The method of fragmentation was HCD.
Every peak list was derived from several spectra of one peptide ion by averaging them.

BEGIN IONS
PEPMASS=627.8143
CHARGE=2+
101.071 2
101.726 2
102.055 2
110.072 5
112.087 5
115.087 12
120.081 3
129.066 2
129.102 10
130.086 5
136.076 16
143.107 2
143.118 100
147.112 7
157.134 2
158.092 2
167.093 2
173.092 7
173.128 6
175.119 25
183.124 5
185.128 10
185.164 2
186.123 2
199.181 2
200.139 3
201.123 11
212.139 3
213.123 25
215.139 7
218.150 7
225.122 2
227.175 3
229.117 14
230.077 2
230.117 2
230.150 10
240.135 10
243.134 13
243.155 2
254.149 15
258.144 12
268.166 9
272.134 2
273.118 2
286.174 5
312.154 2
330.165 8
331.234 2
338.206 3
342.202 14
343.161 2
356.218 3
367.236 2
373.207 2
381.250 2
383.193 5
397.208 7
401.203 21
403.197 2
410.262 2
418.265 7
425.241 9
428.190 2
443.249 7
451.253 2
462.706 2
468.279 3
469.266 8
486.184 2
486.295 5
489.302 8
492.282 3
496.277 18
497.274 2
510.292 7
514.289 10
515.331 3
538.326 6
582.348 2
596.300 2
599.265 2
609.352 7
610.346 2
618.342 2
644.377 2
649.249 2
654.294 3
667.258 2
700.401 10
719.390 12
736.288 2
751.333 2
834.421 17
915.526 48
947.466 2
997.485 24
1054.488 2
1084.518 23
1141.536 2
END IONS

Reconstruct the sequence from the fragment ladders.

The uncharged mass of the precursor at m/z 627.8143 (2+) is 1253.614 Da.

The y series goes from the C-terminus, and its starting value is water plus a proton (19.018):
y1 147.112: +128.094 = K
y2 218.150: +71.038 = A
y3 331.234: +113.084 = L/I
y4 418.265: +87.031 = S
y5 489.302: +71.037 = A
y6 618.342: +129.040 = E
y7 719.390: +101.048 = T
y8 834.421: +115.031 = D
y9 997.485: +163.064 = Y
y 1141.536: +144.051 = perhaps G + S (order unknown)
From the last y ion to the intact peptide (MH+): 113.09 = L/I

That gives L(144.051 Da)YDTEASLAK; these steps do not settle the rest. L stands for leucine or isoleucine, which have the same mass.

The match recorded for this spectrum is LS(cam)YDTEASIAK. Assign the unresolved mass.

S(cam) accounts for the 144.051 gap (calc. 144.053).
Total: 1253.614 Da calculated, 1253.614 Da from the precursor.

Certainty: 0.99
Labelled peaks:
- imm(E), 102.055
- y1-H2O, 129.102
- y1-NH3, 130.086
- imm(Y), 136.076
- y1, 147.112
- y2-H2O, 200.139
- y2-NH3, 201.123
- y2, 218.150
- a2, 230.150
- b2-H2O, 240.135
- b2, 258.144
- y3, 331.234
- int(EASI), 401.203
- b3-H2O, 403.197
- y4, 418.265
- y5, 489.302
- y6, 618.342
- y7, 719.390
- y8, 834.421
- y9, 997.485
- y10, 1141.536